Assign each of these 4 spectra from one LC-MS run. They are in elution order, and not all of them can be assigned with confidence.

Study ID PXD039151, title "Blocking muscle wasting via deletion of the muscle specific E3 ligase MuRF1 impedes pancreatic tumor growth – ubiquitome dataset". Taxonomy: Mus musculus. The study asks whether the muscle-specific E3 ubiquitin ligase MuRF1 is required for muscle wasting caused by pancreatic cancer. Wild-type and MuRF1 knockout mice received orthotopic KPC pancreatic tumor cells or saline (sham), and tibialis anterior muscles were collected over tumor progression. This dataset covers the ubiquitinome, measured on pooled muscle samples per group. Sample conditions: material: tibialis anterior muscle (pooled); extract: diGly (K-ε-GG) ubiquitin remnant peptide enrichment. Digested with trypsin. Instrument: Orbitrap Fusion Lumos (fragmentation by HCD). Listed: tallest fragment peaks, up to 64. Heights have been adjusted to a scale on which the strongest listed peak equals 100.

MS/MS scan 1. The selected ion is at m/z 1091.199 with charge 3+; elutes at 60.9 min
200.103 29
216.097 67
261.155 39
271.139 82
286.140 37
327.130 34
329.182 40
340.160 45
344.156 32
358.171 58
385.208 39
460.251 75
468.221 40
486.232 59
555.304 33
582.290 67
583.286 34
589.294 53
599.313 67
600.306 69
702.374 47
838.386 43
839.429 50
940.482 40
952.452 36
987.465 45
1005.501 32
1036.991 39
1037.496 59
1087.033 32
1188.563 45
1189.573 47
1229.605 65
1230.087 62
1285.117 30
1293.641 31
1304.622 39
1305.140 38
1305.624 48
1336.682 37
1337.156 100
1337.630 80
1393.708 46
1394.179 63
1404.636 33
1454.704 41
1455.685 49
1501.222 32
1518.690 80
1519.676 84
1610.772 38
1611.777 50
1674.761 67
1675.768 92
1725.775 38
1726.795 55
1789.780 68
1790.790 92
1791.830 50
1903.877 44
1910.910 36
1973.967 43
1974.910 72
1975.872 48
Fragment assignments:
261.155 → y2 +NK
460.251 → y4 +AQ
589.294 → y5 +E
702.374 → y6 +L
839.429 → y7 +H
940.482 → y8 +T
1188.563 → y10 +TM[Oxidation]
1404.636 → y12 +TD
1519.676 → y13 +N[Deamidated]
1675.768 → y15 +GV
838.386 → y15++
1790.790 → y16 +D
1903.877 → y17 +I
952.452 → y17++
1974.910 → y18 +A
1037.496 → y19++ +V
1087.033 → y20++ +V
1229.605 → y23++ +GDL
1293.641 → y24++ +Q
1337.156 → y25++ +S
1501.222 → y28++ +SQL
271.139 → b3 +AAQ
358.171 → b4 +S
486.232 → b5 +Q
599.313 → b6 +L
286.140 → y5-H2O++
1726.795 → y16-CH4SO
1910.910 → y18-CH4SO
1005.501 → y19-CH4SO++
1285.117 → y24-NH3++
1305.140 → y25-CH4SO++
340.160 → b4-H2O
468.221 → b5-H2O
582.290 → b6-NH3
200.103 → int. AQ
216.097 → int. QS
329.182 → int. SQL
344.156 → int. QSQ
385.208 → int. GDLV
1189.573 → y10 isotope
Best candidate: AAQSQLSQGDLVVAIDGVN[Deamidated]TDTM[Oxidation]THLEAQNK
Confidence: 95%
Calculated monoisotopic mass: 3270.5674 Da | Share of listed intensity explained: 63% | Bond coverage: 21 of 30 | Measured neutral mass: 3270.575 Da

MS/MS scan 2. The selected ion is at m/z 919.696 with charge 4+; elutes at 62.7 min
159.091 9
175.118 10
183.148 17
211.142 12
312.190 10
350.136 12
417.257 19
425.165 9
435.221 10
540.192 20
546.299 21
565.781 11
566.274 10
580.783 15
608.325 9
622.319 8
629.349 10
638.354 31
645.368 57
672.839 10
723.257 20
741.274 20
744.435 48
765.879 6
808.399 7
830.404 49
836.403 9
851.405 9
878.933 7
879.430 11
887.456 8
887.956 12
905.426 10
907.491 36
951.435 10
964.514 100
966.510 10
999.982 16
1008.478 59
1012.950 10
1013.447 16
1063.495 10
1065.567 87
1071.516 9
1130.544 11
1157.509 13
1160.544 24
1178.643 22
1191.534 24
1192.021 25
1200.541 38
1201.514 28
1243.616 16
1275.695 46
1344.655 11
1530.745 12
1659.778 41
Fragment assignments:
175.118 → y1 +R
417.257 → y2 +K[GG]
546.299 → y3 +E
645.368 → y4 +V
744.435 → y5 +V
907.491 → y6 +Y
964.514 → y7 +G
1065.567 → y8 +T
1178.643 → y9 +L
1275.695 → y10 +P
638.354 → y10++
1008.478 → y18++
1071.516 → y28+++
350.136 → b3 +FSD
1130.544 → b10
565.781 → b10++
1243.616 → b11 +L
622.319 → b11++
1344.655 → b12 +T
672.839 → b12++
1530.745 → b13 +W
765.879 → b13++
1659.778 → b14 +E
830.404 → b14++
878.933 → b15++ +P
1200.541 → b22++
629.349 → y10-H2O++
951.435 → y17-NH3++
999.982 → y18-NH3++
1191.534 → b22-H2O++
1192.021 → b22-NH3++
183.148 → int. PL-CO
211.142 → int. PL
312.190 → int. PLT
425.165 → int. PPDD
435.221 → int. LTGY
540.192 → int. PPDDD
159.091 → immonium W
879.430 → b15++ isotope
Best candidate: FSDITKDSVHLTWEPPDDDGGSPLTGYVVEK[GG]R isolated at M+1
Confidence: 99%
Calculated monoisotopic mass: 3673.7536 Da | Share of listed intensity explained: 80% | Bond coverage: 18 of 31 | Measured neutral mass: 3674.755 Da (M+1 peak)

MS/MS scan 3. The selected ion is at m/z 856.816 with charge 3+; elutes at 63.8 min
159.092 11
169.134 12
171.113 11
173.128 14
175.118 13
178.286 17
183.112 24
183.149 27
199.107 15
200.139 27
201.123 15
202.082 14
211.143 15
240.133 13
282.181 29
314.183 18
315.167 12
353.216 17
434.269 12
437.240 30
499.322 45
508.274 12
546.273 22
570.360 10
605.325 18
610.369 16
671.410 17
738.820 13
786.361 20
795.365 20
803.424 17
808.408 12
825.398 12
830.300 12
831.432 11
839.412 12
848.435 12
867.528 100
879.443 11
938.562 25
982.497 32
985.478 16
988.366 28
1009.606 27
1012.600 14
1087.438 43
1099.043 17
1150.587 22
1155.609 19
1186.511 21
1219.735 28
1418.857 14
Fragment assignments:
499.322 → y5
570.360 → y6 +A
671.410 → y7 +T
867.528 → y9 +PV
434.269 → y9++
938.562 → y10 +A
1009.606 → y11 +A
1219.735 → y13 +PI
610.369 → y13++
546.273 → b4
982.497 → b8
1150.587 → b10 +PA
240.133 → int. AAP
282.181 → int. PIA
353.216 → int. PIAA
437.240 → int. PPIE
508.274 → int. PIEPA
605.325 → int. PPIEPA
Best candidate: TMK[GG]APPIEPAPTPIAAPVTAPVVGK isolated at M+1
Confidence: 90%
Calculated monoisotopic mass: 2566.4193 Da | Share of listed intensity explained: 45% | Bond coverage: 10 of 24 | Measured neutral mass: 2567.426 Da (M+1 peak)

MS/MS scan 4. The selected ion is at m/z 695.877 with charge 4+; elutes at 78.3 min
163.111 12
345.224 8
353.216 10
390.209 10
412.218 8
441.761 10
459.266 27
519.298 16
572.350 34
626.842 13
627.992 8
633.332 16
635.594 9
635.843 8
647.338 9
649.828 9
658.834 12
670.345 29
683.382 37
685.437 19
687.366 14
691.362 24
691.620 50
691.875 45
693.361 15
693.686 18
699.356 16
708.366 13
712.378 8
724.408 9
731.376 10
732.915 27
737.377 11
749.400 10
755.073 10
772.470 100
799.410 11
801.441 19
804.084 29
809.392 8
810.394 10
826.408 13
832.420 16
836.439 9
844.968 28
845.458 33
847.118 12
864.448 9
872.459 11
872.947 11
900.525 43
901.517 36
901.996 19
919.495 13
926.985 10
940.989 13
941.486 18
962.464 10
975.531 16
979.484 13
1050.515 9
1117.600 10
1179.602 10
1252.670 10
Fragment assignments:
459.266 → y4
572.350 → y5 +L
685.437 → y6 +L
772.470 → y7 +S
900.525 → y8 +Q
519.298 → y9++ +H
1252.670 → y11 +SQ
626.842 → y11++
683.382 → y12++ +I
732.915 → y13++ +V
801.441 → y14++ +H
844.968 → y15++ +S
901.517 → y16++ +L
755.073 → y20+++
804.084 → y21+++ +F
647.338 → b5
832.420 → b7 +NA
979.484 → b8 +F
1179.602 → b10 +LS
658.834 → b11++ +H
708.366 → b12++ +V
872.459 → b15++ +ISQ
940.989 → b16++ +H
670.345 → b17+++ +Q
699.356 → b18+++ +S
441.761 → y8-H2O++
724.408 → y13-NH3++
836.439 → y15-NH3++
353.216 → b3-H2O
962.464 → b8-NH3
649.828 → b11-H2O++
799.410 → b14-H2O++
691.362 → parent-H2O++++
691.620 → parent-NH3++++
691.875 → parent-NH3++++ isotope
941.486 → b16++ isotope
Best candidate: [Formyl]-ITKFENAFLSHVISQHQSLLGNIR
Confidence: 80%
Measured neutral mass: 2779.479 Da